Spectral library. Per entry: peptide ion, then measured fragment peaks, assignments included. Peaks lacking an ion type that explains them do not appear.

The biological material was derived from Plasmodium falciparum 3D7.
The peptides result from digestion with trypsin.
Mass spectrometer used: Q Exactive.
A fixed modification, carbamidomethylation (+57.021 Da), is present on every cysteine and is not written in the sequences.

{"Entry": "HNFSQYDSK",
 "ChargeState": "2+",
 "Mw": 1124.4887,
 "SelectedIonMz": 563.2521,
 "peaks": [[130.086, 0.13, "y1-NH3"], [147.113, 0.20, "y1"], [216.134, 0.11, "y2-H2O"], [234.145, 0.60, "y2"], [235.083, 0.12, "b2-NH3"], [252.110, 0.36, "b2"], [399.182, 0.11, "b3"], [512.230, 0.17, "y4"], [874.386, 0.36, "y7"], [892.359, 0.20, "b7"], [988.451, 0.19, "y8"], [1125.497, 1.00, "prec"]]}
Estimated confidence: very high, 99%

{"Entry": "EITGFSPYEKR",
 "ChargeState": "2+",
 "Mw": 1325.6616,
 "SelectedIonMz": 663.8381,
 "peaks": [[136.076, 0.07, "imm(Y)"], [159.076, 0.02, "internal-TG"], [175.119, 0.21, "y1"], [207.113, 0.02, "internal-FS-CO"], [215.139, 0.54, "a2"], [225.123, 0.04, "b2-H2O"], [235.108, 0.02, "internal-FS"], [243.134, 0.11, "b2"], [292.130, 0.02, "internal-GFS"], [303.213, 0.17, "y2"], [306.145, 0.03, "internal-TGF"], [326.171, 0.07, "b3-H2O"], [383.190, 0.12, "b4-H2O"], [390.205, 0.09, "y6^2"], [393.177, 0.02, "internal-TGFS"], [401.201, 0.01, "b4"], [595.319, 0.03, "y4"], [692.372, 0.60, "y5"], [762.383, 0.02, "y6-NH3"], [779.402, 0.54, "y6"], [926.470, 0.07, "y7"], [983.485, 0.47, "y8"], [1084.539, 1.00, "y9"]]}
Estimated confidence: very high, 99%

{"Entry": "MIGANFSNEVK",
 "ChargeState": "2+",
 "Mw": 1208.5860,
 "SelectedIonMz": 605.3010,
 "peaks": [[120.080, 0.02, "imm(F)"], [129.102, 0.06, "y1-H2O"], [130.086, 0.03, "y1-NH3"], [147.113, 0.06, "y1"], [171.113, 0.02, "internal-IG"], [217.137, 1.00, "a2"], [243.109, 0.02, "internal-GAN"], [244.093, 0.02, "internal-NE"], [245.132, 0.14, "b2"], [246.182, 0.06, "y2"], [302.153, 0.10, "b3"], [331.125, 0.02, "internal-SNE"], [489.267, 0.04, "y4"], [576.296, 0.12, "y5"], [723.367, 0.11, "y6"], [837.411, 0.12, "y7"], [908.455, 0.06, "y8"], [965.462, 0.97, "y9"]]}
Estimated confidence: very high, 99%